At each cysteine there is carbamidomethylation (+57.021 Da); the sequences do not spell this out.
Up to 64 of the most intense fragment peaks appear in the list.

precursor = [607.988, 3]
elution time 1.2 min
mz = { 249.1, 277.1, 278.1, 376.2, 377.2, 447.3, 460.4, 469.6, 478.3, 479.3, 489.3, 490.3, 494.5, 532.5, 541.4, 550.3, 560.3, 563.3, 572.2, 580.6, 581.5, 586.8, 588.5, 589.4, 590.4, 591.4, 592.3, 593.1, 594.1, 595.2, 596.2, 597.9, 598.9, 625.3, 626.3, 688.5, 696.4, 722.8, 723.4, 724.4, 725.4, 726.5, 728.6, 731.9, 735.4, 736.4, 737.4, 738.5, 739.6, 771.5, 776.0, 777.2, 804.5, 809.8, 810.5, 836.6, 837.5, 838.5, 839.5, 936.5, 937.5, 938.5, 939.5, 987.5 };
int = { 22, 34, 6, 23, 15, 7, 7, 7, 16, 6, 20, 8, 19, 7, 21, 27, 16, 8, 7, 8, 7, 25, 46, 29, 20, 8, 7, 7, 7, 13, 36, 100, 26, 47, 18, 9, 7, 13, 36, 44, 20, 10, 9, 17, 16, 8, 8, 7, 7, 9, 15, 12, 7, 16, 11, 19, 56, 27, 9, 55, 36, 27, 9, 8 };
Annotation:
* 447.3 = y5
* 560.3 = y6
* 723.4 = y7
* 836.6 = y8
* 469.6 = y9^2+
* 771.5 = b8
* 550.3 = b11^2+
* 688.5 = b13^2+
* 460.4 = y9-H2O^2+
* 696.4 = y14-H2O^2+
* 541.4 = b11-H2O^2+
* 731.9 = b14^2+ or y15-H2O^2+
Candidate sequences:
  ELVADAATNTIYISGVGK, probability 90%
Elemental formula: C80H132N20O28 | Calculated monoisotopic mass: 1820.9520 Da | Cleavages seen: 6 of 17 | Observed mass: 1820.942 Da | Residues whose order the peaks leave open: E1-T8, S14-K18

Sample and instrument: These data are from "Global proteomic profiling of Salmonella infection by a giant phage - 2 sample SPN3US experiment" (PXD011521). Protease: trypsin. Recorded on LTQ Orbitrap Velos. Fragments were measured at unit resolution, so match them within 0.5 m/z.